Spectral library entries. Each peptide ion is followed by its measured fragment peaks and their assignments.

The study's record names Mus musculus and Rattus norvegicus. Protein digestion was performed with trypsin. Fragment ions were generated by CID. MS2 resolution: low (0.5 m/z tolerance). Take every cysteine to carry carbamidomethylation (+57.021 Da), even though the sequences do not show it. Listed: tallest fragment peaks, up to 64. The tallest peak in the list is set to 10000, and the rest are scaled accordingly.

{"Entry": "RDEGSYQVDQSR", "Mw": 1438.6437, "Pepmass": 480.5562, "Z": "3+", "msms": [
  {"mz": 135.98, "intensity": 406},
  {"mz": 226.17, "intensity": 303},
  {"mz": 230.12, "intensity": 376},
  {"mz": 262.04, "intensity": 602},
  {"mz": 292.15, "intensity": 1295},
  {"mz": 302.70, "intensity": 1138, "label": "y5++"},
  {"mz": 331.75, "intensity": 1193},
  {"mz": 340.76, "intensity": 703},
  {"mz": 345.62, "intensity": 2113, "label": "b6-H2O++"},
  {"mz": 354.47, "intensity": 955},
  {"mz": 357.74, "intensity": 1581, "label": "y6-H2O++"},
  {"mz": 363.25, "intensity": 754},
  {"mz": 366.73, "intensity": 1147, "label": "y6++"},
  {"mz": 373.44, "intensity": 384},
  {"mz": 390.25, "intensity": 2188, "label": "y3+"},
  {"mz": 391.62, "intensity": 517},
  {"mz": 395.85, "intensity": 377},
  {"mz": 401.33, "intensity": 514, "label": "b3+"},
  {"mz": 404.55, "intensity": 470},
  {"mz": 405.65, "intensity": 291},
  {"mz": 409.68, "intensity": 2773, "label": "b7-H2O++"},
  {"mz": 413.68, "intensity": 717},
  {"mz": 418.76, "intensity": 3977, "label": "b7++"},
  {"mz": 423.49, "intensity": 407},
  {"mz": 428.20, "intensity": 443},
  {"mz": 429.95, "intensity": 569},
  {"mz": 430.84, "intensity": 381},
  {"mz": 435.37, "intensity": 350},
  {"mz": 436.48, "intensity": 446},
  {"mz": 439.52, "intensity": 718},
  {"mz": 440.47, "intensity": 499},
  {"mz": 443.93, "intensity": 381},
  {"mz": 445.47, "intensity": 1510},
  {"mz": 448.20, "intensity": 1814, "label": "y7++"},
  {"mz": 449.30, "intensity": 534},
  {"mz": 450.43, "intensity": 1379},
  {"mz": 452.32, "intensity": 398},
  {"mz": 453.57, "intensity": 800},
  {"mz": 454.34, "intensity": 962},
  {"mz": 455.34, "intensity": 306},
  {"mz": 487.31, "intensity": 547, "label": "y4-H2O+"},
  {"mz": 488.31, "intensity": 364},
  {"mz": 505.29, "intensity": 10000, "label": "y4+"},
  {"mz": 506.29, "intensity": 514, "label": "y4+ isotope"},
  {"mz": 525.79, "intensity": 825, "label": "b9++"},
  {"mz": 527.28, "intensity": 1696, "label": "b5-H2O+"},
  {"mz": 545.27, "intensity": 4329, "label": "b5+"},
  {"mz": 546.05, "intensity": 435},
  {"mz": 547.37, "intensity": 338},
  {"mz": 565.85, "intensity": 344},
  {"mz": 589.82, "intensity": 529, "label": "b10++"},
  {"mz": 604.37, "intensity": 8286, "label": "y5+"},
  {"mz": 605.37, "intensity": 350, "label": "y5+ isotope"},
  {"mz": 618.39, "intensity": 1234},
  {"mz": 633.44, "intensity": 489},
  {"mz": 678.52, "intensity": 355},
  {"mz": 690.50, "intensity": 406},
  {"mz": 708.36, "intensity": 2323, "label": "b6+"},
  {"mz": 715.36, "intensity": 793},
  {"mz": 725.42, "intensity": 373},
  {"mz": 731.50, "intensity": 347},
  {"mz": 732.51, "intensity": 1120, "label": "y6+"},
  {"mz": 785.44, "intensity": 286},
  {"mz": 836.41, "intensity": 3354, "label": "b7+"}
]}
Chance of being right: 0.99